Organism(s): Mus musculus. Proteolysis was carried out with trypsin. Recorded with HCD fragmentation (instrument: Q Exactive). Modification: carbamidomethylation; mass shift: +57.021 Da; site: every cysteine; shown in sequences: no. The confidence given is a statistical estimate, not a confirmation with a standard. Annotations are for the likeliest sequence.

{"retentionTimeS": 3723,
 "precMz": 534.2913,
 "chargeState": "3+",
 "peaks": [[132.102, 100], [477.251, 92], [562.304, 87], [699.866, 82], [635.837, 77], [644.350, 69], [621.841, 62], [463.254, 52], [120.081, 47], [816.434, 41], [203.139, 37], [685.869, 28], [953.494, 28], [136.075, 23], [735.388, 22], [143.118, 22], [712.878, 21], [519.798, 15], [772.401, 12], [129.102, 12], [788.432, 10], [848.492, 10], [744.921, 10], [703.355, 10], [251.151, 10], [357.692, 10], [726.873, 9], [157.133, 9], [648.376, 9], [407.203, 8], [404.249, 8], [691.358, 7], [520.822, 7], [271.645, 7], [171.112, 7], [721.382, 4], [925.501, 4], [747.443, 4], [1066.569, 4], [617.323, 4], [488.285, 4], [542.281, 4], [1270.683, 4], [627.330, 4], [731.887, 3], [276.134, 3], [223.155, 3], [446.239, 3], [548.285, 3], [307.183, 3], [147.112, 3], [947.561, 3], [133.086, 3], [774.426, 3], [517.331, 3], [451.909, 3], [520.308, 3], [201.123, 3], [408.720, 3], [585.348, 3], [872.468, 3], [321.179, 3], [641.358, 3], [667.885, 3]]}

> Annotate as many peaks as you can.
132.102 [y1 +L]; 203.139 [y2 +A]; 648.376 [y6]; 407.203 [b3 +YSR]; 703.355 [b6 +PAQ]; 816.434 [b7 +L]; 408.720 [b7^2]; 953.494 [b8 +H]; 477.251 [b8^2]; 1066.569 [b9 +I]; 562.304 [b10^2 +G]; 635.837 [b11^2 +F]; 699.866 [b12^2 +Q]; 735.388 [b13^2 +A]; 627.330 [b11-NH3^2]; 691.358 [b12-NH3^2]; 726.873 [b13-NH3^2]; 925.501 [a8]; 143.118 [int. IG-CO]; 171.112 [int. IG]; 223.155 [int. LH-CO]; 251.151 [int. LH]; 276.134 [int. FQ]; 446.239 [int. IGFQ]; 120.081 [imm. F]; 136.075 [imm. Y]

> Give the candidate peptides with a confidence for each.
#1 YSRPAQLHIGFQAL (99%)

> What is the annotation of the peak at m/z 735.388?
m/z 735.388 = b13^2; the first 13 residues (YSRPAQLHIGFQA), charge 2+.

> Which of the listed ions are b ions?
b3, b6, b7, b8, b9, b10, b11, b12 and b13.

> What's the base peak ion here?
Peak m/z 132.102 -> y1: the last residue (L), charge 1+.

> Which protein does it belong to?
Ubiquitin-like modifier-activating enzyme 1 (Uba1, Q02053), residues 323 to 336.